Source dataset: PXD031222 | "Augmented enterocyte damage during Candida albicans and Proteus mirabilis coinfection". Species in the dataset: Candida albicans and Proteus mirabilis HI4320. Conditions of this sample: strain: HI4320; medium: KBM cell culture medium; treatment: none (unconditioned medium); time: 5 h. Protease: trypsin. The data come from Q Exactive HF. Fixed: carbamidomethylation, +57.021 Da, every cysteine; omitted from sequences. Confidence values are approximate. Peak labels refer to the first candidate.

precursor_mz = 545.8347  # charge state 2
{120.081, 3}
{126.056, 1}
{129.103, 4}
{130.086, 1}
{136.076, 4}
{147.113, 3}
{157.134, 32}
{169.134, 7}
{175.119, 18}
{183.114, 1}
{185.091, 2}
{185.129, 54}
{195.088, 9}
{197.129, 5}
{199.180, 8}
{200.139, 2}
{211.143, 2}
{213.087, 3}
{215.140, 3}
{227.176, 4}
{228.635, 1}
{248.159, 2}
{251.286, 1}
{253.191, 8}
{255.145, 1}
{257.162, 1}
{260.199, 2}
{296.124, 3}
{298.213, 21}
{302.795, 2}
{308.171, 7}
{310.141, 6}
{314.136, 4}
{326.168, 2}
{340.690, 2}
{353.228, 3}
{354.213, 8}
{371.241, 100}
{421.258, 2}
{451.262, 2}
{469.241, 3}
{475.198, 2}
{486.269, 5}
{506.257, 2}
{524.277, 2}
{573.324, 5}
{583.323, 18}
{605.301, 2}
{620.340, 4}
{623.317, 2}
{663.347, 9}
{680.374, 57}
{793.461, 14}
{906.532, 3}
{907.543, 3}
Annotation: y1+ (175.119); y3+ (371.241); y4+ (486.269); y5+ (583.323); y6+ (680.374); y6++ (340.690); y7+ (793.461); y8+ (906.532); b2+ (185.129); b3+ (298.213); y2-NH3+ (257.162); y3-H2O+ (353.228); y3-NH3+ (354.213); y4-NH3+ (469.241); y6-NH3+ (663.347); a2+ (157.134); internal-PV-CO (169.134); internal-PD-CO (185.091); internal-PV (197.129); internal-LI-CO (199.180); internal-LP (211.143); internal-PD (213.087); internal-LI (227.176); internal-PPD (310.141); y8+ isotope (907.543)
Proposed peptide: ALILPPDPVR
Confidence: 0.99
Calculated monoisotopic mass: 1089.6546 Da; Mass error: +0.2 ppm; Intensity explained: 81%; Cleavages seen: 7 of 9; Protein match: ATP-dependent RNA helicase DeaD (deaD, B4F2C5); Organism: Proteus mirabilis; Residues the ladder does not order: A1-L2, P8-V9
Likely also present: GHIIDSINLTPSEIK, 3+, precursor 546.30. Ions: y1+ (147.113); b2+ (195.088); y2+ (260.199); b3+ (308.171); b4+ (421.258); y5+ (573.324); b6+ (623.317)